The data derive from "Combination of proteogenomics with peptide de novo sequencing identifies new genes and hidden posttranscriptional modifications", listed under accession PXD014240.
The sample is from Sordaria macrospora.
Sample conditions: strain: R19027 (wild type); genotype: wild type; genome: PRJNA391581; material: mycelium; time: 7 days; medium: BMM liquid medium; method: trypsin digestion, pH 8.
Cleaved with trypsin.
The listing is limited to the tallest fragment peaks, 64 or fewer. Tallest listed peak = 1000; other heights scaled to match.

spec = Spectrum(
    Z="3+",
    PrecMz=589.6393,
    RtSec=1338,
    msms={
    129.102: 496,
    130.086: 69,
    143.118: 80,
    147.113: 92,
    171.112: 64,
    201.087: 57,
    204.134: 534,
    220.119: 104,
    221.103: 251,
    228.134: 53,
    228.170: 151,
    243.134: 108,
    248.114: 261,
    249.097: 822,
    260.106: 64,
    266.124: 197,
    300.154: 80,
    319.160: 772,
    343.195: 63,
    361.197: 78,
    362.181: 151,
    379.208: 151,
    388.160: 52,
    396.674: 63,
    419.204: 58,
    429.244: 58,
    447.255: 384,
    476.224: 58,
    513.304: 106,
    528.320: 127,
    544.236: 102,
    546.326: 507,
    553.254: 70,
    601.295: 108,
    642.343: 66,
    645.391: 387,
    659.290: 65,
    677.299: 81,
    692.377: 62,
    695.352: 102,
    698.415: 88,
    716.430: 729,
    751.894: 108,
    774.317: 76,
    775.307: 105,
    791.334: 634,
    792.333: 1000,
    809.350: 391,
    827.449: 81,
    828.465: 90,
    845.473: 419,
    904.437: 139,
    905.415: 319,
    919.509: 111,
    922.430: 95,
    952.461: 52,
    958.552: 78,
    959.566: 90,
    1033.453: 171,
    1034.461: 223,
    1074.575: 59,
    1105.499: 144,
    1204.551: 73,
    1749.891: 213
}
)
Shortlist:
- QHIGGNSDLEAVVKN[Deamidated]GK, probability 99%
Modifications: deamidation on N15
Formula: C74H123N23O27
Theoretical neutral mass: 1765.8959 Da
Mass error: +0.1 ppm
Bonds covered: 11 of 16
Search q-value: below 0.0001
From protein: Glutaredoxin domain-containing protein (SMACR_03922, A0A8S9A1F4)
Residues: 165-181
Measured neutral mass: 1765.896 Da
Stretches of unproven order: Q1-H2, G4-D8
Interpreted peaks:
129.102,y1-H2O
130.086,y1-NH3
143.118,int(IG-CO)
147.113,y1
171.112,int(IG)
201.087,int(EA)
204.134,y2
228.134,int(IGG)
228.170,int(VK)
243.134,int(LE)
248.114,b2-H2O
249.097,b2-NH3
266.124,b2
300.154,int(EAV)
319.160,y3
343.195,int(VKN[Deamidated])
361.197,b3-H2O
362.181,b3-NH3
379.208,b3
419.204,b4-NH3
429.244,y4-H2O
447.255,y4
476.224,b5-NH3
546.326,y5
645.391,y6
677.299,b7-NH3
716.430,y7
791.334,b8-H2O
792.333,b8-NH3
809.350,b8
845.473,y8
905.415,b9-NH3
922.430,b9
958.552,y9
1034.461,b10-NH3
1105.499,b11-NH3
1204.551,b12-NH3